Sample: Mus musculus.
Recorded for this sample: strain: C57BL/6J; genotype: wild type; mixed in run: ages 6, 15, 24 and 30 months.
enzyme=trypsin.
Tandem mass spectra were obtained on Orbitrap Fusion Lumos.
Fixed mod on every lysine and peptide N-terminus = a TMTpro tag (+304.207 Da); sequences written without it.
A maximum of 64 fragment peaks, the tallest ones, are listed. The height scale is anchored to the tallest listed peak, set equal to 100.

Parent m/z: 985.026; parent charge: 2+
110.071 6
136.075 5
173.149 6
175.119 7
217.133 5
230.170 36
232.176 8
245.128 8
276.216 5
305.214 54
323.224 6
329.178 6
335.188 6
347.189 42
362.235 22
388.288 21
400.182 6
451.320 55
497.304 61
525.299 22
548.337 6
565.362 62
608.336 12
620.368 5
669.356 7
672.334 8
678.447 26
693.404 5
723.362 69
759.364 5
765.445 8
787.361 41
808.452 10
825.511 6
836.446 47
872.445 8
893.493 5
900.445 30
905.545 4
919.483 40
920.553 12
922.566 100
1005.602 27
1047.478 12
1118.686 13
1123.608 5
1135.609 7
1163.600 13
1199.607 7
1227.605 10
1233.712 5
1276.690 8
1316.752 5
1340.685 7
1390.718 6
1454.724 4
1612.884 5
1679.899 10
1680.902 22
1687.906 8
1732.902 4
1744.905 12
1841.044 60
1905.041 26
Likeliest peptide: GYM(+15.99)DLM(+15.99)PFINK (secure, 99%)
Molecular formula: C77[13C]14H143N15[15N]4O24S2 | Bonds covered: 10 of 10 | Protein's organism: Mus musculus | Observed mass: 1968.037 Da
Peak annotations:
- y(1), 451.32
- y(2), 565.36
- y(3), 678.45
- y(4), 825.51
- y(5), 922.57
- b(1), 362.24
- b(2), 525.30
- b(3), 672.33
- b(4), 787.36
- b(5), 900.45
- b(6), 1047.48
- y(2)-NH3, 548.34
- y(5)-NH3, 905.55
- y(6)-CH4SO, 1005.60
- y(7)-CH4SO, 1118.69
- y(8)-CH4SO, 1233.71
- b(3)-CH4SO, 608.34
- b(4)-CH4SO, 723.36
- b(5)-CH4SO, 836.45
- b(8)-CH4SO, 1227.61
- b(9)-CH4SO, 1340.69
- b(10)-CH4SO, 1454.72
- a(2), 497.30
- a(4), 759.36
- a(5), 872.45
- imm Y, 136.08
- cleaved tag, 305.21